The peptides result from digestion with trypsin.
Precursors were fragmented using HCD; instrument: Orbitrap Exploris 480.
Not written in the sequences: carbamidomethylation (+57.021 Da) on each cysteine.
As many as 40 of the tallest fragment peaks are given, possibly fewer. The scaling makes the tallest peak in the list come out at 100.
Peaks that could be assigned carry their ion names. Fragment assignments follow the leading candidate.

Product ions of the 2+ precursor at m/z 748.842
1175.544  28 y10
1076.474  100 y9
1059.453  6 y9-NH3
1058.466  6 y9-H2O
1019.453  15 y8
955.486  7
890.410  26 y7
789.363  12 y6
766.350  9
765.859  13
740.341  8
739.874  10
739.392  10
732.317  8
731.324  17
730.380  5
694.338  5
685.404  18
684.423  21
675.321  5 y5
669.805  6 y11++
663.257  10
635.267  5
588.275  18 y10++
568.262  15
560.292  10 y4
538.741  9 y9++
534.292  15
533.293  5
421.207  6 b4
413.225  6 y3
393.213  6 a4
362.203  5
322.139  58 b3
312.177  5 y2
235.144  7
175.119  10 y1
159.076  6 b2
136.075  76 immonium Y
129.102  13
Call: TGYVGETNDFTHR [99%]
Modifications: none; Calculated mass: 1495.6692 Da; Matched intensity: 67%; Cleavages seen: 11 of 12; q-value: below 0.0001; Taxon: Bacteroides intestinalis; Neutral mass: 1495.669 Da; Residues whose order the peaks leave open: T1-G2